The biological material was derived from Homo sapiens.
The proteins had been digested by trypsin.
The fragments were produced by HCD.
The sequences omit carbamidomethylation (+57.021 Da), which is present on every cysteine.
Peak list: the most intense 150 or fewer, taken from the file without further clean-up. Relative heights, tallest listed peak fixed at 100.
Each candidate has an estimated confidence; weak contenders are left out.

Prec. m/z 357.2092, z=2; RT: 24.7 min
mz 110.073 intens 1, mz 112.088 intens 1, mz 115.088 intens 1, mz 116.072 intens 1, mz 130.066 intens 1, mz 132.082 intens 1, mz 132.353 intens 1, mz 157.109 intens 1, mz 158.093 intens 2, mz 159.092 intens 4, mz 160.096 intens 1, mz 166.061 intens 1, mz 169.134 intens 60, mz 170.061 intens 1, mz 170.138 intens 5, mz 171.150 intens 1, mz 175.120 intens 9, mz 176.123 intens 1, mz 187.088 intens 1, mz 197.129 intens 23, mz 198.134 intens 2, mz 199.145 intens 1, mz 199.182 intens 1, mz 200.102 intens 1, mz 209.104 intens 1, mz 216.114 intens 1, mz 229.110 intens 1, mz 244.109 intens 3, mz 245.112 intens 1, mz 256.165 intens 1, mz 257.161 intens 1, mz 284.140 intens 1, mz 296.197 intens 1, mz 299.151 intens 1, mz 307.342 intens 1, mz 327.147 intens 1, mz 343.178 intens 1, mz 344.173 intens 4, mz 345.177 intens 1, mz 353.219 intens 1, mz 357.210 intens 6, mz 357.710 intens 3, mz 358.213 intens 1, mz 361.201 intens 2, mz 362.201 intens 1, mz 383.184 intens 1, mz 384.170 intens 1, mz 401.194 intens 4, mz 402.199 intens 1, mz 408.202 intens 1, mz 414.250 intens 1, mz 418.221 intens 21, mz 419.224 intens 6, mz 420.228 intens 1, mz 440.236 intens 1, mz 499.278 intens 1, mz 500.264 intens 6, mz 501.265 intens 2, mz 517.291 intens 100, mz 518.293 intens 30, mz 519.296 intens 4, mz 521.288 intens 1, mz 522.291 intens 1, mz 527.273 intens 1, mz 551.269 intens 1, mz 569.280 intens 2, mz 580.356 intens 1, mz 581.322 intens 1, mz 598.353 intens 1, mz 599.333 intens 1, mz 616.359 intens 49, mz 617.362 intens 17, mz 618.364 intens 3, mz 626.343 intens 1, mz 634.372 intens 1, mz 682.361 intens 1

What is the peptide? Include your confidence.
PVVGWR - 99%

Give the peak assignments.
175.120 -> y1+ | 361.201 -> y2+ | 418.221 -> y3+ | 517.291 -> y4+ | 616.359 -> y5+ | 197.129 -> b2+ | 296.197 -> b3+ | 353.219 -> b4+ | 157.109 -> y1-H2O+ | 158.093 -> y1-NH3+ | 344.173 -> y2-NH3+ | 401.194 -> y3-NH3+ | 499.278 -> y4-H2O+ | 500.264 -> y4-NH3+ | 599.333 -> y5-NH3+ | 521.288 -> b5-H2O+ | 169.134 -> a2+ | 357.210 -> p++ | 171.150 -> int. VV-CO | 199.145 -> int. VV | 216.114 -> int. GW-CO | 244.109 -> int. GW | 256.165 -> int. VVG | 343.178 -> int. VGW | 112.088 -> imm(R-NH3) | 159.092 -> imm(W) | 160.096 -> imm(W) isotope | 170.138 -> a2+ isotope | 176.123 -> y1+ isotope | 198.134 -> b2+ isotope | 245.112 -> int. GW isotope | 345.177 -> y2-NH3+ isotope | 357.710 -> p++ isotope | 358.213 -> p++ 2nd isotope | 362.201 -> y2+ isotope | 402.199 -> y3-NH3+ isotope | 419.224 -> y3+ isotope | 420.228 -> y3+ 2nd isotope | 501.265 -> y4-NH3+ isotope | 518.293 -> y4+ isotope | 519.296 -> y4+ 2nd isotope | 522.291 -> b5-H2O+ isotope | 617.362 -> y5+ isotope | 618.364 -> y5+ 2nd isotope

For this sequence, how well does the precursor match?
The deviation from the calculated m/z of 357.2083 is +2.5 ppm.

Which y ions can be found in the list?
y1, y2, y3, y4 and y5.